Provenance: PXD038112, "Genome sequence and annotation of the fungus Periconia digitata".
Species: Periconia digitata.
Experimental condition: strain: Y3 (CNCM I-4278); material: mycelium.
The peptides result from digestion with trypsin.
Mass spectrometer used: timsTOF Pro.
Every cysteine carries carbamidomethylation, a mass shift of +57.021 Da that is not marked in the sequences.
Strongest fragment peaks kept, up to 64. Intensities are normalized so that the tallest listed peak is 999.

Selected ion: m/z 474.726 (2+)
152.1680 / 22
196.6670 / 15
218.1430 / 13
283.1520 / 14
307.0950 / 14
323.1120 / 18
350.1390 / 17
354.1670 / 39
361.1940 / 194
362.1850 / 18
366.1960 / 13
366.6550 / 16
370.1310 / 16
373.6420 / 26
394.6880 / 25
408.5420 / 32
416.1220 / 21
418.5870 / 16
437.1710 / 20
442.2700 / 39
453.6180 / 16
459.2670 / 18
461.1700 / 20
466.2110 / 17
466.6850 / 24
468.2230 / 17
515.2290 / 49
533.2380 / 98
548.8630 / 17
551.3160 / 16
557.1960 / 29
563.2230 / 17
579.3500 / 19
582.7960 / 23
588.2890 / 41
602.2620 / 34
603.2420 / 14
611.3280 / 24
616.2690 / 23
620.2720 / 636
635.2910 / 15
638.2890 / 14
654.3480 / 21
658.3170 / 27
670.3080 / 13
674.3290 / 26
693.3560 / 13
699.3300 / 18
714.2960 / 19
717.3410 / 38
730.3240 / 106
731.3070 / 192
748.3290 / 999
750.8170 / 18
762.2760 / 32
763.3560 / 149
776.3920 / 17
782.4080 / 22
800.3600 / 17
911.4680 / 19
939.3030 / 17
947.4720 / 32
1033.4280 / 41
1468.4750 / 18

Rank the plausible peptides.
SIQSGDWR - high

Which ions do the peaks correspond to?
{"361.19": "y2", "466.21": "p-NH3^2+", "515.23": "y4-H2O", "533.24": "y4", "602.26": "y5-H2O", "603.24": "y5-NH3", "620.27": "y5", "730.32": "y6-H2O", "731.31": "y6-NH3", "748.33": "y6"}

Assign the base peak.
At m/z 748.3290 the ion is y6, which denotes the last 6 residues (QSGDWR), charge 1+.

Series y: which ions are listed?
y2, y4, y5 and y6.

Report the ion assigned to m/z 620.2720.
For m/z 620.2720, the assignment is y5: the last 5 residues (SGDWR), charge 1+.